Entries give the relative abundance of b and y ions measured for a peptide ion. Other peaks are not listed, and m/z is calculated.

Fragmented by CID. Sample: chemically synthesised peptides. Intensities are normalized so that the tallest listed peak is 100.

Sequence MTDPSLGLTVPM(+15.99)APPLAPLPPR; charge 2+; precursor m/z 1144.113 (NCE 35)
348.122   0.4 (b3)
369.224   1.1 (y3)
482.309   0.6 (y4)
579.361   4.0 (y5)
636.860   0.6 (y12^2+)
645.291   2.3 (b6)
650.398   8.0 (y6)
686.394   0.2 (y13^2+)
702.313   0.6 (b7)
763.482   0.7 (y7)
815.397   6.3 (b8)
821.971   0.7 (y16^2+)
860.535   1.5 (y8)
878.513   0.6 (y17^2+)
916.444   4.3 (b9)
922.029   0.7 (y18^2+)
957.588   21.3 (y9)
970.556   9.9 (y19^2+)
1015.513   44.5 (b10)
1028.069   2.2 (y20^2+)
1078.593   0.5 (y21^2+)
1112.566   1.7 (b11)
1259.601   1.5 (b12)
1272.713   100.0 (y12)
1330.638   9.2 (b13)
1371.782   9.5 (y13)
1427.691   1.5 (b14)
1472.829   10.7 (y14)
1585.913   2.4 (y15)
1637.828   2.2 (b16)
1642.935   9.9 (y16)
1708.865   3.4 (b17)
1756.019   0.4 (y17)
1919.002   4.9 (b19)

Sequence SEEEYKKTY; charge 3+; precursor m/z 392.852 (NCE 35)
182.081   6.1 (y1)
217.082   12.8 (b2)
270.163   0.5 (y4^2+)
283.129   1.1 (y2)
346.124   2.5 (b3)
351.695   35.9 (y5^2+)
383.666   5.8 (b6^2+)
411.224   1.8 (y3)
416.216   2.5 (y6^2+)
475.167   60.2 (b4)
480.737   100.0 (y7^2+)
498.238   32.2 (b8^2+)
539.319   1.6 (y4)
545.259   20.8 (y8^2+)
702.382   0.8 (y5)
766.325   0.4 (b6)
831.425   0.2 (y6)

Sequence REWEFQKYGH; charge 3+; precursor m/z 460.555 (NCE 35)
156.077   16.8 (y1)
213.098   7.8 (y2)
236.619   1.2 (b3^2+)
252.632   2.9 (y4^2+)
286.151   9.7 (b2)
301.140   1.6 (b4^2+)
316.661   2.4 (y5^2+)
374.674   3.3 (b5^2+)
376.162   31.2 (y3)
390.195   60.2 (y6^2+)
438.704   7.4 (b6^2+)
454.717   77.7 (y7^2+)
472.230   15.5 (b3)
502.751   1.1 (b7^2+)
504.257   45.7 (y4)
547.756   4.4 (y8^2+)
584.283   11.2 (b8^2+)
601.273   100.0 (b4)
612.793   30.1 (b9^2+)
632.315   15.5 (y5)
748.341   21.7 (b5)
779.383   7.0 (y6)
876.400   18.0 (b6)
908.426   0.5 (y7)
1004.495   1.1 (b7)
1094.505   0.7 (y8)

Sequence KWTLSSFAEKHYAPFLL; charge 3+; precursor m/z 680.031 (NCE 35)
245.186   15.1 (y2)
265.160   0.2 (b4^2+)
315.182   1.8 (b2)
352.192   0.2 (b6^2+)
392.254   1.2 (y3)
416.229   2.8 (b3)
425.727   1.5 (b7^2+)
461.245   1.3 (b8^2+)
489.307   24.1 (y4)
494.784   2.9 (y8^2+)
529.313   5.9 (b4)
559.306   19.5 (y9^2+)
560.344   9.3 (y5)
589.814   20.5 (b10^2+)
594.824   2.8 (y10^2+)
616.345   5.4 (b5)
658.343   20.0 (b11^2+)
668.358   7.0 (y11^2+)
703.377   10.6 (b6)
711.874   1.3 (y12^2+)
723.408   1.1 (y6)
739.875   19.9 (b12^2+)
755.390   2.4 (y13^2+)
775.394   95.9 (b13^2+)
811.932   3.5 (y14^2+)
823.920   7.8 (b14^2+)
850.446   4.5 (b7)
860.466   2.8 (y7)
862.456   23.2 (y15^2+)
897.454   100.0 (b15^2+)
921.483   3.1 (b8)
953.996   76.5 (b16^2+)
955.496   70.0 (y16^2+)
988.561   2.1 (y8)
1050.526   6.1 (b9)
1117.604   37.6 (y9)
1178.620   0.3 (b10)
1188.641   1.7 (y10)
1315.679   0.1 (b11)
1335.710   0.1 (y11)
1422.742   2.8 (y12)
1478.743   0.1 (b12)